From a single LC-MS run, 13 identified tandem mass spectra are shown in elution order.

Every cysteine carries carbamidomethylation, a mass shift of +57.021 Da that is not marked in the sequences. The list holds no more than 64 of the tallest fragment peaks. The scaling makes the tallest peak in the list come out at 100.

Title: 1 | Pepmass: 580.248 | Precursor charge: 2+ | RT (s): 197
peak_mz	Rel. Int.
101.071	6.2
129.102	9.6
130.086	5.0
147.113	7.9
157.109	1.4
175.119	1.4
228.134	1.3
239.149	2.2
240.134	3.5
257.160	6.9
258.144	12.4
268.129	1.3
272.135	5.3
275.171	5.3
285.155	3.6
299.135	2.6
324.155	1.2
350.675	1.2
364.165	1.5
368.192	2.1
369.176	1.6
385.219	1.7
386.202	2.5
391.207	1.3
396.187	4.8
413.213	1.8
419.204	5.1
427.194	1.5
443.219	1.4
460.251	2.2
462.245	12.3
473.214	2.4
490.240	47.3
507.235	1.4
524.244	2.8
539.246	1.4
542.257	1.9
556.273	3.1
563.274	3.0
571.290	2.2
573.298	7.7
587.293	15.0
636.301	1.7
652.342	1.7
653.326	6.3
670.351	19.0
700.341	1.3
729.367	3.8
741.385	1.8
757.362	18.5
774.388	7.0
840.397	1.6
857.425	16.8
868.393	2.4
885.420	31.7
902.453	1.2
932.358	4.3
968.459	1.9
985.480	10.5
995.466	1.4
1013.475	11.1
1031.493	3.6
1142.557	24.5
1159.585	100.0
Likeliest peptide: VQSCSAYGCK, 0.90
Annotated peaks: 101.071 (imm Q), 129.102 (y1-H2O), 130.086 (y1-NH3), 147.113 (y1), 228.134 (b2), 364.165 (y3), 932.358 (y8)

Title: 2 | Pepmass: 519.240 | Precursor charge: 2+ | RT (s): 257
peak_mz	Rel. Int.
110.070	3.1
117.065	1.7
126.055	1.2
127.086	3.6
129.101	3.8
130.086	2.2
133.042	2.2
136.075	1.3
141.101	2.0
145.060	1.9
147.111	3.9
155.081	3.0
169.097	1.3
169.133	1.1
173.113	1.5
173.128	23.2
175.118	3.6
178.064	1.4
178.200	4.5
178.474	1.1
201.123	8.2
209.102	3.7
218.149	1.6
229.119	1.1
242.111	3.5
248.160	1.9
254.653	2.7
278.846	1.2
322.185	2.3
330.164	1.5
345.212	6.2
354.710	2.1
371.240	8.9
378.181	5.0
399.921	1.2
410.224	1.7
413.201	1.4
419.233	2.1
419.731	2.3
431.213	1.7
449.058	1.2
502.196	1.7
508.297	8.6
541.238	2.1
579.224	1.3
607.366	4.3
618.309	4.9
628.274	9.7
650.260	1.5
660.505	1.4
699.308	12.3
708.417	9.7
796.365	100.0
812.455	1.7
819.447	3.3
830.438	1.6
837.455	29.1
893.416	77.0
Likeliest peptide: SGPPASYCAK, 0.99
Annotated peaks: 117.065 (a2), 127.086 (internal-GP-CO), 129.101 (y1-H2O), 130.086 (y1-NH3), 133.042 (imm C(cam)), 136.075 (imm Y), 141.101 (internal-PA-CO), 145.060 (b2), 147.111 (y1), 155.081 (internal-GP), 169.097 (internal-PA), 201.123 (y2-NH3), 218.149 (y2), 242.111 (b3), 378.181 (y3), 541.238 (y4), 579.224 (internal-PASYC), 628.274 (y5), 650.260 (internal-PASYCA), 699.308 (y6), 796.365 (y7), 893.416 (y8)
Likely interfering peptide: TVETVHPVR, 2+, precursor 519.29. Ions: 175.118 (y1), 330.164 (b3), 371.240 (y3), 431.213 (b4), 508.297 (y4), 607.366 (y5), 837.455 (y7)

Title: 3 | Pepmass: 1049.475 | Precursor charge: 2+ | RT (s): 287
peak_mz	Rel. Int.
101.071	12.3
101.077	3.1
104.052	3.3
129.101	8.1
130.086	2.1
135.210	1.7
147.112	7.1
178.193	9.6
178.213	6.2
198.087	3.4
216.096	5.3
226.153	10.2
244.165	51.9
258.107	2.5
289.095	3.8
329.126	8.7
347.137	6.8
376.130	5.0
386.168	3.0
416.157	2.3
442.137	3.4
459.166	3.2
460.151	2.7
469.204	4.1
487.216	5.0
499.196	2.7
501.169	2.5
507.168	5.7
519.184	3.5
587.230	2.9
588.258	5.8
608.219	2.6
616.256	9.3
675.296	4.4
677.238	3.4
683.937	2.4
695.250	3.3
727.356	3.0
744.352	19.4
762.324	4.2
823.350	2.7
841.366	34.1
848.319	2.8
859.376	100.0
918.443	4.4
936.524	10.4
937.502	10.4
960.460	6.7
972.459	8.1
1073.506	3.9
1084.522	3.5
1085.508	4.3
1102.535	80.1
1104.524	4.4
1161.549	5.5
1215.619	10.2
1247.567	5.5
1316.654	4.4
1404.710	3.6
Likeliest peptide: MSQCTSSTIPSSSQEKDPK, 0.99
Annotated peaks: 101.071 (imm Q), 104.052 (imm M), 129.101 (y1-H2O), 130.086 (y1-NH3), 147.112 (y1), 226.153 (y2-H2O), 244.165 (y2), 329.126 (b3-H2O), 347.137 (b3), 376.130 (internal-SQC), 487.216 (internal-PSSSQ), 507.168 (b4), 608.219 (b5), 616.256 (internal-PSSSQE), 677.238 (b6-H2O), 695.250 (b6), 727.356 (y6-NH3), 918.443 (y8), 1084.522 (y10-H2O), 1085.508 (y10-NH3), 1102.535 (y10), 1215.619 (y11), 1316.654 (y12)

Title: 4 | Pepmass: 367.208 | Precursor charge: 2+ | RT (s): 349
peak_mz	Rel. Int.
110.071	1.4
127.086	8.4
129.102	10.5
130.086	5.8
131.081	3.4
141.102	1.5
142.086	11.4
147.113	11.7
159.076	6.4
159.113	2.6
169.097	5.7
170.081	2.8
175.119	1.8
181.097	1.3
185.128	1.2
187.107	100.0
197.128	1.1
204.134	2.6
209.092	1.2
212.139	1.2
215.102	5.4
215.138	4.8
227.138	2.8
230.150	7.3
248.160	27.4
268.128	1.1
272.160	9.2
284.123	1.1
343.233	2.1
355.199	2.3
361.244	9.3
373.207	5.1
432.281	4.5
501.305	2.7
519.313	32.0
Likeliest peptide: DVSALTK, 0.99
Annotated peaks: 129.102 (y1-H2O), 130.086 (y1-NH3), 131.081 (internal-SA-CO), 147.113 (y1), 159.076 (internal-SA), 185.128 (internal-AL), 187.107 (a2), 197.128 (internal-LT-H2O), 215.102 (b2), 215.138 (internal-LT), 230.150 (y2-H2O), 248.160 (y2), 272.160 (internal-SAL), 284.123 (b3-H2O), 343.233 (y3-H2O), 361.244 (y3), 373.207 (internal-SALT), 432.281 (y4), 501.305 (y5-H2O), 519.313 (y5)

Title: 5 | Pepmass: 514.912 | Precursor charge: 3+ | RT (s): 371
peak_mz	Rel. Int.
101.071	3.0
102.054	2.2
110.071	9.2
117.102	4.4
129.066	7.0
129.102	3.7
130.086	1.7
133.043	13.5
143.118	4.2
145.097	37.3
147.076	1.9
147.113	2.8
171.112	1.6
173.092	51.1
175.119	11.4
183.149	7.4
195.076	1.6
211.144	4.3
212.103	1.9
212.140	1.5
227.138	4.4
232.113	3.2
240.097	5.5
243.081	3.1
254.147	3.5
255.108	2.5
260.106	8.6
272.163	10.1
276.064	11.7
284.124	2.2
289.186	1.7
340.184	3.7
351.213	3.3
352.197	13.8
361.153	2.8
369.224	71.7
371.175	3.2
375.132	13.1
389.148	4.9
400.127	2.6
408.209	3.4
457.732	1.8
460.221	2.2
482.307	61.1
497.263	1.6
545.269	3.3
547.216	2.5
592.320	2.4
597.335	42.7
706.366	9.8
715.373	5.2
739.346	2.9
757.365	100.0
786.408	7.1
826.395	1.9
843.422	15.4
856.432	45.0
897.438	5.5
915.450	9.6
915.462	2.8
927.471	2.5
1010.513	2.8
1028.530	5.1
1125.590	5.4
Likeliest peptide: EQCPLEAGLHSSSK, 0.90
Annotated peaks: 101.071 (imm Q), 102.054 (a1), 110.071 (imm H), 129.102 (y1-H2O), 130.086 (y1-NH3), 133.043 (imm C(cam)), 147.113 (y1), 240.097 (b2-H2O), 400.127 (b3-H2O), 408.209 (y4), 545.269 (y5), 715.373 (y7), 786.408 (y8), 897.438 (y9-H2O), 915.450 (y9), 1010.513 (y10-H2O), 1028.530 (y10), 1125.590 (y11)

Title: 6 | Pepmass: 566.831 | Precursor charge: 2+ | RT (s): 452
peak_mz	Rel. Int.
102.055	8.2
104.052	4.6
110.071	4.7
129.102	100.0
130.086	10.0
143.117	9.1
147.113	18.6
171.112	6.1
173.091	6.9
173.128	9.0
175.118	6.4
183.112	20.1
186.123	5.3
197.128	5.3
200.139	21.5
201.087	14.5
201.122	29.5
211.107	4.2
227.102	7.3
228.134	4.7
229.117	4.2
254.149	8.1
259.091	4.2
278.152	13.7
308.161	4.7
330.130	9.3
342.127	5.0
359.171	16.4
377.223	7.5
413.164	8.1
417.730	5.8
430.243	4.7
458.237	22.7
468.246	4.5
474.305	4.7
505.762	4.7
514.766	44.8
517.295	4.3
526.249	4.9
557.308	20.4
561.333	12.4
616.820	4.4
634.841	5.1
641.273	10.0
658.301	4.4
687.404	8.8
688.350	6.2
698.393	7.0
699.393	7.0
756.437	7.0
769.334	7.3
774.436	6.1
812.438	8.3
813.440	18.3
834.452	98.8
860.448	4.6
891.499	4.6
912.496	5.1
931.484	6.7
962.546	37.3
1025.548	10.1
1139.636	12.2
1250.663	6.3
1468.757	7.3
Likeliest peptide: VAKPNFVVMK, 0.99
Annotated peaks: 104.052 (imm M), 129.102 (y1-H2O), 130.086 (y1-NH3), 143.117 (a2), 147.113 (y1), 171.112 (b2), 278.152 (y2), 359.171 (internal-PNF), 377.223 (y3), 417.730 (y7++), 458.237 (internal-PNFV), 517.295 (y9++), 557.308 (internal-PNFVV), 688.350 (internal-PNFVVM), 756.437 (b7), 834.452 (y7), 962.546 (y8)

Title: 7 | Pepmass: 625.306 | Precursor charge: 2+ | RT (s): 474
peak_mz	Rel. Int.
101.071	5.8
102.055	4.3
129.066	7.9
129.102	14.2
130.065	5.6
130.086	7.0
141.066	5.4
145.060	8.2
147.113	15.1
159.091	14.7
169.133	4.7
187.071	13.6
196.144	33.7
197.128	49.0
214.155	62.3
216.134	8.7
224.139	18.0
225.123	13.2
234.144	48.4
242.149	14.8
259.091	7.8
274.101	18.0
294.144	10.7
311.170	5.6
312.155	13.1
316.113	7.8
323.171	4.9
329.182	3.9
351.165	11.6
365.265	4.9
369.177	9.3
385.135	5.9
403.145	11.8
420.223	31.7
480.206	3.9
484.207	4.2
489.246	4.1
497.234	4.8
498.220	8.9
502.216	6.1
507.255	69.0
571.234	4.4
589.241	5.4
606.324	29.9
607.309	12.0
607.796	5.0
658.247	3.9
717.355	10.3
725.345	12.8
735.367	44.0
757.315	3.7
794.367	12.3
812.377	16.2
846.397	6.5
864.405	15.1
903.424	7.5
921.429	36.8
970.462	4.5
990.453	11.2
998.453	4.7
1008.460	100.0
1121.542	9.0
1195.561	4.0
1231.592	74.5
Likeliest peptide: QLSGEEVSWSK, 0.99
Annotated peaks: 101.071 (a1), 102.055 (imm E), 129.102 (y1-H2O), 130.086 (y1-NH3), 145.060 (internal-SG), 147.113 (y1), 159.091 (imm W), 187.071 (internal-GE), 214.155 (a2), 216.134 (y2-H2O), 224.139 (b2-H2O), 225.123 (b2-NH3), 234.144 (y2), 242.149 (b2), 259.091 (internal-EE), 274.101 (internal-SGE), 311.170 (b3-H2O), 312.155 (b3-NH3), 316.113 (internal-GEE), 329.182 (b3), 369.177 (b4-NH3), 403.145 (internal-SGEE), 420.223 (y3), 489.246 (y4-H2O), 497.234 (b5-H2O), 498.220 (b5-NH3), 507.255 (y4), 606.324 (y5), 717.355 (y6-H2O), 725.345 (b7-H2O), 735.367 (y6), 812.377 (b8-H2O), 846.397 (y7-H2O), 864.405 (y7), 903.424 (y8-H2O), 921.429 (y8), 990.453 (y9-H2O), 998.453 (b9-H2O), 1008.460 (y9), 1121.542 (y10)

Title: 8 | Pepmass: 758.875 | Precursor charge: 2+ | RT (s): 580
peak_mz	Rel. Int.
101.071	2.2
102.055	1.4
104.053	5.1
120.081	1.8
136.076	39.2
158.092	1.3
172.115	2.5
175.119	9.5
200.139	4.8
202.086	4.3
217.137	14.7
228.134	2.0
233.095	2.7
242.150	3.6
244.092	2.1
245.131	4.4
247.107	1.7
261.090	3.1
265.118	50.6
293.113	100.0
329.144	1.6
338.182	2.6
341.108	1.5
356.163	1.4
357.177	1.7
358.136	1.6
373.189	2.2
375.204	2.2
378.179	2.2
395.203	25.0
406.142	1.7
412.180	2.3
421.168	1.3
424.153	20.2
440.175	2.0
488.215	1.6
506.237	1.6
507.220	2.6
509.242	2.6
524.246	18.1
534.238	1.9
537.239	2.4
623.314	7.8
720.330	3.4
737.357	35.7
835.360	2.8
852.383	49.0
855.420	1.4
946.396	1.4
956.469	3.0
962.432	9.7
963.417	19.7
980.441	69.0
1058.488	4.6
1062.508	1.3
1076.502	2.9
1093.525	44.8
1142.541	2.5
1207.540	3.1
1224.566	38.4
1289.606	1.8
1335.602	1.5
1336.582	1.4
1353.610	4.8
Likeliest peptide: NLFWTSYDTNKK, 0.90
Annotated peaks: 120.081 (imm F), 136.076 (imm Y), 200.139 (a2), 228.134 (b2), 375.204 (b3), 855.420 (y7), 956.469 (y8), 1142.541 (y9), 1289.606 (y10), 1353.610 (b11-NH3)

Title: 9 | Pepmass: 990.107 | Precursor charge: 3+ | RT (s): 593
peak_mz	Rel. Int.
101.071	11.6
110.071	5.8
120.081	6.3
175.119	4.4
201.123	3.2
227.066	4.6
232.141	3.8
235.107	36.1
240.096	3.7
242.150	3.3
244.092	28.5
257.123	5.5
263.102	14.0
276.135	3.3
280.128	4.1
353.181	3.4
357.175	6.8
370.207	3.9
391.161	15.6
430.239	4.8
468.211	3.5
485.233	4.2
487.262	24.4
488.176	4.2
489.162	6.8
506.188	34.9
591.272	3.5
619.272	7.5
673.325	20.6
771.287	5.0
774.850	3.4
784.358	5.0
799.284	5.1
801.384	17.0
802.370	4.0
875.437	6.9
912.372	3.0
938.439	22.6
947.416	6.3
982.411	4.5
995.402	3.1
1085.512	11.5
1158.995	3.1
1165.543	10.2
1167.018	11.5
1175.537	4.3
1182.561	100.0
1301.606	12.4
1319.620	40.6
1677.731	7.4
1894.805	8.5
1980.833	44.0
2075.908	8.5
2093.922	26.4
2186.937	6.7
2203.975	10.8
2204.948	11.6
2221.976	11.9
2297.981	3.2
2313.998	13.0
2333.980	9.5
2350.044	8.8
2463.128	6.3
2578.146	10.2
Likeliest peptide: DFQDIQQLSSEENDHPFHQGEGPGTR, 0.99
Annotated peaks: 101.071 (imm Q), 110.071 (imm H), 120.081 (imm F), 175.119 (y1), 201.123 (internal-LS), 235.107 (a2), 242.150 (internal-IQ), 244.092 (internal-QD), 257.123 (internal-QQ), 263.102 (b2), 276.135 (internal-FQ), 357.175 (internal-QDI), 370.207 (internal-IQQ), 391.161 (b3), 430.239 (y4), 485.233 (internal-QDIQ), 487.262 (y5), 488.176 (b4-H2O), 489.162 (b4-NH3), 506.188 (b4), 591.272 (a5), 619.272 (b5), 673.325 (y7), 774.850 (y14++), 784.358 (y8-NH3), 801.384 (y8), 938.439 (y9), 947.416 (y17++), 982.411 (y18-NH3++), 1085.512 (y10), 1165.543 (y11-NH3), 1167.018 (y21-NH3++), 1182.561 (y11), 1301.606 (y12-H2O), 1319.620 (y12), 1677.731 (y15), 1980.833 (y18), 2075.908 (y19-H2O), 2093.922 (y19), 2203.975 (y20-H2O), 2204.948 (y20-NH3), 2221.976 (y20), 2350.044 (y21), 2463.128 (y22), 2578.146 (y23)

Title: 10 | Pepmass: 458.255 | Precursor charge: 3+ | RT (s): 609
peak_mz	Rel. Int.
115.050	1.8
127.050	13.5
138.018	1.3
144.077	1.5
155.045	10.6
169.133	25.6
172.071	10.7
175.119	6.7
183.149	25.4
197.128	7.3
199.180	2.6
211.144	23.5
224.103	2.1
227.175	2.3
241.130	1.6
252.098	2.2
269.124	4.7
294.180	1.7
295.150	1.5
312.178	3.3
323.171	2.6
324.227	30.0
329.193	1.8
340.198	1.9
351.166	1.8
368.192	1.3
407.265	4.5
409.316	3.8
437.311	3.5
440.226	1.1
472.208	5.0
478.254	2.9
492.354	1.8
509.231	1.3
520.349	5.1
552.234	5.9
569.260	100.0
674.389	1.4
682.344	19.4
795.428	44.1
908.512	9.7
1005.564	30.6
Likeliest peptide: GNPVPILIPCHR, 0.99
Annotated peaks: 144.077 (a2), 155.045 (b2-NH3), 169.133 (internal-PV-CO), 172.071 (b2), 175.119 (y1), 183.149 (internal-PI-CO), 197.128 (internal-PV), 199.180 (internal-IL-CO), 211.144 (internal-PI), 227.175 (internal-IL), 241.130 (a3), 252.098 (b3-NH3), 269.124 (b3), 294.180 (internal-PVP), 295.150 (y2-NH3), 312.178 (y2), 324.227 (internal-PIL), 340.198 (a4), 351.166 (b4-NH3), 368.192 (b4), 407.265 (internal-PVPI), 437.311 (internal-PILI), 472.208 (y3), 520.349 (internal-PVPIL), 552.234 (y4-NH3), 569.260 (y4), 674.389 (b7-NH3), 682.344 (y5), 795.428 (y6), 908.512 (y7), 1005.564 (y8)

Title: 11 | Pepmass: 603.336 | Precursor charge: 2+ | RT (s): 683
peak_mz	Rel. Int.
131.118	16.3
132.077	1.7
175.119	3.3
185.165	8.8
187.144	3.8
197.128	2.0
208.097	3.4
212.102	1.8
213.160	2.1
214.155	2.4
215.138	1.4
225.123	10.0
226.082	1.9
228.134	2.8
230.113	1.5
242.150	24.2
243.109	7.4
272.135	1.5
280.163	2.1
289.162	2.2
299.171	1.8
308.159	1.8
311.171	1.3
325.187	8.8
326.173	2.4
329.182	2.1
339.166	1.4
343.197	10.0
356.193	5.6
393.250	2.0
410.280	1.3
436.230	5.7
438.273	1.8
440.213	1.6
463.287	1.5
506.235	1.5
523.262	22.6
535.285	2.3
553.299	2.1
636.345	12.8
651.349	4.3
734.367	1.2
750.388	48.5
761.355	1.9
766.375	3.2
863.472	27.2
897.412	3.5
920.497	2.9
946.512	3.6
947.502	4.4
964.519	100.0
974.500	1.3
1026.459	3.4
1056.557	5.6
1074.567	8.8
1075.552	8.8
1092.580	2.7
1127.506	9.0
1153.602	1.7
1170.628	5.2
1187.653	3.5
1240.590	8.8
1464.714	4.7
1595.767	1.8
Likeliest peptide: LQTINLSFNR, 0.99
Annotated peaks: 175.119 (y1), 187.144 (internal-TI-CO), 197.128 (internal-TI-H2O), 212.102 (internal-QT-H2O), 214.155 (a2), 215.138 (internal-TI), 225.123 (b2-NH3), 228.134 (internal-IN), 230.113 (internal-QT), 242.150 (b2), 272.135 (y2-NH3), 289.162 (y2), 311.171 (internal-TIN-H2O), 325.187 (b3-H2O), 326.173 (b3-NH3), 329.182 (internal-TIN), 343.197 (b3), 436.230 (y3), 438.273 (b4-H2O), 506.235 (y4-NH3), 523.262 (y4), 553.299 (b5-NH3), 636.345 (y5), 750.388 (y6), 863.472 (y7), 946.512 (y8-H2O), 947.502 (y8-NH3), 964.519 (y8), 1074.567 (y9-H2O), 1075.552 (y9-NH3), 1092.580 (y9)

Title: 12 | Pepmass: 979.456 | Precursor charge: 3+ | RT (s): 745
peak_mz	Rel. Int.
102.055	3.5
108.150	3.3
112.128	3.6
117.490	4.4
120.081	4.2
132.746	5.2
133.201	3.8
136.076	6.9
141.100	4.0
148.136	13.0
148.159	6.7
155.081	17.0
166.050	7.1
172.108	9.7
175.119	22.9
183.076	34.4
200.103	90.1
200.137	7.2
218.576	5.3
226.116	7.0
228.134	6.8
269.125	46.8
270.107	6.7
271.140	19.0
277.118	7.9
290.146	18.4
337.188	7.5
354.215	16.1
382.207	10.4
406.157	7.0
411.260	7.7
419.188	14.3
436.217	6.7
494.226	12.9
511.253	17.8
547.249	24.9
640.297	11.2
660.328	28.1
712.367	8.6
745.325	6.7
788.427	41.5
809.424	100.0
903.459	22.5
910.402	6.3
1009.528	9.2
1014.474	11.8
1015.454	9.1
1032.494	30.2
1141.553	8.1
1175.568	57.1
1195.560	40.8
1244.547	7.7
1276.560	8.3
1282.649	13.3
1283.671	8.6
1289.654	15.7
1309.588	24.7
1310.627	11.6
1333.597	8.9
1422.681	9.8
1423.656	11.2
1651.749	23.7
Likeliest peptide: AQAPGNLEEFEVNDLNYEDKLQEDR, 0.99
Annotated peaks: 102.055 (imm E), 120.081 (imm F), 136.076 (imm Y), 155.081 (internal-PG), 172.108 (a2), 175.119 (y1), 183.076 (b2-NH3), 200.103 (b2), 200.137 (internal-NL-CO), 228.134 (internal-NL), 269.125 (internal-PGN), 271.140 (b3), 277.118 (internal-EF), 290.146 (y2), 382.207 (internal-PGNL), 419.188 (y3), 511.253 (internal-PGNLE), 547.249 (y4), 640.297 (internal-PGNLEE), 660.328 (y5), 788.427 (y6), 903.459 (y7), 1014.474 (y8-H2O), 1032.494 (y8), 1195.560 (y9), 1276.560 (y21-NH3++), 1309.588 (y10), 1333.597 (y22++), 1422.681 (y11), 1651.749 (y13)

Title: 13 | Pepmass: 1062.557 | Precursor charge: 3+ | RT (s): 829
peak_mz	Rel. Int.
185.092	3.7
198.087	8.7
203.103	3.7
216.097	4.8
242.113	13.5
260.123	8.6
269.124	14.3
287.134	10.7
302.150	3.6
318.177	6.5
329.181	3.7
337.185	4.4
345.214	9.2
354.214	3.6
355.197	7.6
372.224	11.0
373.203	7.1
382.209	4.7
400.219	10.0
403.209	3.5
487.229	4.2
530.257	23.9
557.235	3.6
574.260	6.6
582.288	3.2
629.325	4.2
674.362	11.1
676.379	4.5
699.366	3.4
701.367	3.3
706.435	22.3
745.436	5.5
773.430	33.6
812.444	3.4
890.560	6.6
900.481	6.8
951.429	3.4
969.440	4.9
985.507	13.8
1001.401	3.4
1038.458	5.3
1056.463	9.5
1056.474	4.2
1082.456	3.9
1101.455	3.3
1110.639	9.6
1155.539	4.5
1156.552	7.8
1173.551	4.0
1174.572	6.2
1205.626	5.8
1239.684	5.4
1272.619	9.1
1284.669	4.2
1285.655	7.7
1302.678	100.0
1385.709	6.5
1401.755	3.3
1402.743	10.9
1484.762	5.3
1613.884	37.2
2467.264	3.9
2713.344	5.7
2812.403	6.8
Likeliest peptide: AGSALPGFANSPAGSTSVVLVPPAHGTLVPDGNK, 0.90
Annotated peaks: 185.092 (internal-SP), 198.087 (b3-H2O), 216.097 (b3), 269.124 (b4-H2O), 287.134 (b4), 302.150 (internal-PGF), 318.177 (y3), 329.181 (internal-GSAL), 372.224 (a5), 382.209 (b5-H2O), 400.219 (b5), 403.209 (internal-PPAH), 487.229 (internal-PGFAN), 530.257 (y5), 574.260 (internal-PGFANS), 629.325 (y6), 701.367 (b8), 900.481 (y9), 1205.626 (y12), 1284.669 (y13-H2O), 1285.655 (y13-NH3), 1302.678 (y13), 1401.755 (y14), 1613.884 (y16)

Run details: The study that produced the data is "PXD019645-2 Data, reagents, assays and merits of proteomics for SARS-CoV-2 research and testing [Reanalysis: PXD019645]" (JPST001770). The study provides deep-scale proteomes of cell lines used in SARS-CoV-2 research (Calu-3, Caco-2, ACE2-transfected A549 and Vero E6) and follows proteome changes in Vero E6 cells on viral infection. It also builds spectral libraries for DIA and PRM assays of SARS-CoV-2 proteins. The digestion used trypsin. The instrument was Orbitrap Fusion Lumos.